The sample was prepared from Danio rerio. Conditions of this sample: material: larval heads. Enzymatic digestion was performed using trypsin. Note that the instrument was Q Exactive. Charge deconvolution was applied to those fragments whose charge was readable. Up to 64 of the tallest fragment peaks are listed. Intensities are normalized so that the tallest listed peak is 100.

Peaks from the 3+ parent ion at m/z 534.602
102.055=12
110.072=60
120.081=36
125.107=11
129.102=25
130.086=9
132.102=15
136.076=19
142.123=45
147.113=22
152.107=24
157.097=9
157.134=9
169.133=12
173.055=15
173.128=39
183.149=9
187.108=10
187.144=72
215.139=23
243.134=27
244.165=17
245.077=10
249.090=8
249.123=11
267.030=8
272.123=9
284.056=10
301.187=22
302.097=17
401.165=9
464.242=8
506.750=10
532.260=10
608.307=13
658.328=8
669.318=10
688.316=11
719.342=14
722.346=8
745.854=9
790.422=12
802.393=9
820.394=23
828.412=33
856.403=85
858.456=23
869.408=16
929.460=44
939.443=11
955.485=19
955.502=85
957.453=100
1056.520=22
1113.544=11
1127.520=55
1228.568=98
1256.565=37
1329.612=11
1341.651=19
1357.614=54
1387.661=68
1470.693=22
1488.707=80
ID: LTGDAFRTAHVGDEL
Reliability: 99%
Other possibilities: none
Calculated mass: 1600.7845 Da
Explained intensity: 32%
Cleavages seen: 7 of 14
Neutral mass: 1600.784 Da
Order taken from the database: G3-D4, A5-A9, V11-D13
Fragment annotation:
1488.707 y14
187.144 a2
1387.661 y13
110.072 imm. H
120.081 imm. F
243.134 y2-H2O
215.139 b2
1470.693 b14
1341.651 b13
244.165 a3
302.097 internal GDE
132.102 y1
608.307 y11++
102.055 imm. E
532.260 y5
669.318 y6
272.123 internal VGD
401.165 internal VGDE
722.346 y7-H2O